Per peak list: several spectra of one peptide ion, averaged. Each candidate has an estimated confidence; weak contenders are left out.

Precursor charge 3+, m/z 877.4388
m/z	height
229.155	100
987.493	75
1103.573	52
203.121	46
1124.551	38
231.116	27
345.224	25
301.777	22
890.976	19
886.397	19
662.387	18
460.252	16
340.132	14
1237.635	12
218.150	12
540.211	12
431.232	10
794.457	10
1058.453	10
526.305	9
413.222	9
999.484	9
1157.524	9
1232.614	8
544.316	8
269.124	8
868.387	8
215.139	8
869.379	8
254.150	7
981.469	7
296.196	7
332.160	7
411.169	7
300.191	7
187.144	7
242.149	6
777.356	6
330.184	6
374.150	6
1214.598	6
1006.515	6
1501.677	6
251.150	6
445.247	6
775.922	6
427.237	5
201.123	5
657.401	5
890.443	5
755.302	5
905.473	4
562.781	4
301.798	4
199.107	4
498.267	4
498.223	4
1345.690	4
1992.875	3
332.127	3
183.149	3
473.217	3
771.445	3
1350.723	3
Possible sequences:
1) QPMAESELLQGTLEPTNEPYAIAK - probable
Modifications: none | Calculated monoisotopic mass: 2629.2945 Da | Backbone bonds with an ion: 9 of 23 | Protein match: GDP-L-fucose synthase (fcl, P32055) | Taxon: Escherichia coli | Order not fixed by the main ion series: Q1-L8, Q10-T12, N17-E18, P19-I22, A23-K24
Fragment annotation: 218.150 is y2, 662.387 is y6, 905.473 is y8, 1006.515 is y9, 1103.573 is y10, 1232.614 is y11, 1345.690 is y12, 886.397 is b8, 999.484 is b9, 201.123 is y2-17, 1214.598 is y11-18, 340.132 is b3-17, 411.169 is b4-17, 540.211 is b5-17, 755.302 is b7-18, 868.387 is b8-18, 981.469 is b9-18, 332.127 is int MAE, 332.160 is int PYA, 445.247 is int PYAI, 869.379 is b8-18 isotope

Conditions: Biological source: Escherichia coli. These are HCD spectra.